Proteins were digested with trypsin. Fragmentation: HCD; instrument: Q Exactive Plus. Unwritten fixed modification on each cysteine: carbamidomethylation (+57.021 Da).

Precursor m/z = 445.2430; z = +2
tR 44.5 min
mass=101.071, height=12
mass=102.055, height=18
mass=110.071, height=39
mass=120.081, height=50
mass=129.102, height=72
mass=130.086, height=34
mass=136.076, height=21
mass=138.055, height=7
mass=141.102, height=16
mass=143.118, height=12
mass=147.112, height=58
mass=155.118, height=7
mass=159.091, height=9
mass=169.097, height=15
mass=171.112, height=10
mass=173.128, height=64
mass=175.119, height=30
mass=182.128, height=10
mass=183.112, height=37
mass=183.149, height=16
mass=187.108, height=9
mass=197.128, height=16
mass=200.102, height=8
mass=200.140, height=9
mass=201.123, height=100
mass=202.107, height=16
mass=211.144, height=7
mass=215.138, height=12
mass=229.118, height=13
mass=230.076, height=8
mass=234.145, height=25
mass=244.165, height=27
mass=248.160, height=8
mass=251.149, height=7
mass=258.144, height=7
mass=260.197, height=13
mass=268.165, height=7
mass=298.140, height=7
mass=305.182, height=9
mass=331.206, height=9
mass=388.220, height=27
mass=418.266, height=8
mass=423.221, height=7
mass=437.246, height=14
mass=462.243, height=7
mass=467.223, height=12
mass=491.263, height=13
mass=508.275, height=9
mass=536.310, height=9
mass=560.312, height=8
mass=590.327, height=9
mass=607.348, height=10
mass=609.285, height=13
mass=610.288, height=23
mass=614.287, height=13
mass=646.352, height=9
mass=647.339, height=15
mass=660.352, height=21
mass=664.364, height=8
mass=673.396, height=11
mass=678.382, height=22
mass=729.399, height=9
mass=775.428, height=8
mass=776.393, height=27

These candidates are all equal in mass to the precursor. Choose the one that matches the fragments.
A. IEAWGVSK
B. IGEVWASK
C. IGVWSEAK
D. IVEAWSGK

B; IGEVWASK.

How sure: confident, 99%
Labelled peaks: y1-H2O at 129.102 | y1 at 147.112 | y1-NH3 at 130.086 | y7 at 776.393 | y2 at 234.145 | immonium E at 102.055 | y4 at 491.263 | a2 at 143.118 | b2 at 171.112 | immonium W at 159.091 | y3 at 305.182 | y5 at 590.327